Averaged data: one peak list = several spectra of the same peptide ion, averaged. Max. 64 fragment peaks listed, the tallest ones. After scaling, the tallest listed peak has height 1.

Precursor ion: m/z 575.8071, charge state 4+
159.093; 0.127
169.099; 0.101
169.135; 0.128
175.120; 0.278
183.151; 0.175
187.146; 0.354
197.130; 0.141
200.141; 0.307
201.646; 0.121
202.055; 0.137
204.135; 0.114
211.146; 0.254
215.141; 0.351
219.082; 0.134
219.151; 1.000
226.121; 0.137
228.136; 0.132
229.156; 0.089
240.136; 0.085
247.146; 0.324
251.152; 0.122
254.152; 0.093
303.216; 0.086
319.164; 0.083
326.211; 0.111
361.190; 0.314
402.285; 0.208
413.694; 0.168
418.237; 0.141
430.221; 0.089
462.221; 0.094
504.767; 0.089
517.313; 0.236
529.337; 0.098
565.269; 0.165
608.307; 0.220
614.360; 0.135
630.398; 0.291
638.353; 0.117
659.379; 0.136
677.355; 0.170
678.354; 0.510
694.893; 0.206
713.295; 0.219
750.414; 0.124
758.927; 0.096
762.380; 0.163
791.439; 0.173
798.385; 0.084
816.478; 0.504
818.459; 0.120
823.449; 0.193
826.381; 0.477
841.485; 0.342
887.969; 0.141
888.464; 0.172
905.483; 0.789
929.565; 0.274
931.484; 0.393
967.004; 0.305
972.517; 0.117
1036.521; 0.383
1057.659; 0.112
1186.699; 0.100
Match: LTGPASEQQAMEKLWLDVKR
Probability correct: 0.99
Competing matches: none close
PTMs: none
Theoretical neutral mass: 2299.1995 Da
Matched intensity: 30%
Taxon: Escherichia coli
Order not shown by the fragments: L1-T2, G3-Q8
Interpreted peaks: {"159.093": "imm(W)", "175.120": "y1", "187.146": "a2", "197.130": "b2-18", "201.646": "y3(2+)", "215.141": "b2", "226.121": "int(GPA)", "254.152": "b3-18", "303.216": "y2", "402.285": "y3", "517.313": "y4", "529.337": "y8(2+)", "630.398": "y5", "659.379": "y10(2+)", "694.893": "y11(2+)", "750.414": "y12-17(2+)", "758.927": "y12(2+)", "816.478": "y6", "929.565": "y7", "1057.659": "y8", "1186.699": "y9"}

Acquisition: Species: Escherichia coli. These are HCD spectra.